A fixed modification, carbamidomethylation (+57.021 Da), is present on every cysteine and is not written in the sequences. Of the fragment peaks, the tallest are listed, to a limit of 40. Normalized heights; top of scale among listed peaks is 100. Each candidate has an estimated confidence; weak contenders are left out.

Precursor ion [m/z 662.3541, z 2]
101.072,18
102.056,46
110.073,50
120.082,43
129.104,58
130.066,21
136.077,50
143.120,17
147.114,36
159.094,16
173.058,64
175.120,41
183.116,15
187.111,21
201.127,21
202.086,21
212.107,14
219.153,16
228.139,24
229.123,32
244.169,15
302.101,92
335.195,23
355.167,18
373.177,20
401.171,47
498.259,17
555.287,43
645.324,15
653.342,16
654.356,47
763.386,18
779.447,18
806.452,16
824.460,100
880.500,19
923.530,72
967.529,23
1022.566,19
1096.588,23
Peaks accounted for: y1 +K at 147.114; y3 +TS at 335.195; y4 +Y at 498.259; y5 +G at 555.287; y6 +V at 654.356; y8 +GI at 824.460; y9 +V at 923.530; b2 +GD at 173.058; b3 +E at 302.101; b4 +V at 401.171; y1-18 at 129.104; y8-18 at 806.452; a4 at 373.177; p-18^2 at 653.342; internal EV-28 at 201.127; internal EV at 229.123; imm. E at 102.056; imm. Y at 136.077
Peptide candidates: {"GDEVVGIVGYTSK": "99%"}
PTMs: none
Theoretical neutral mass: 1322.6718 Da
Precursor error: +16.5 ppm
Intensity explained: 62%
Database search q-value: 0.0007
Protein match: 5'-nucleotidase (NT5E, P21589)
Position in protein: 167-179
Protein's organism: Homo sapiens
Termini: one end was not made by the enzyme

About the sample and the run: Sample: Homo sapiens. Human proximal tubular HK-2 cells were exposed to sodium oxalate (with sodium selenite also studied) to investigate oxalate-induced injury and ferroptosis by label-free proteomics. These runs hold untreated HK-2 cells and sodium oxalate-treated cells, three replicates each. The sample: strain: HK-2; material: cells. Peptides were produced with trypsin as the protease. The instrument was Q Exactive, and the fragmentation method was HCD.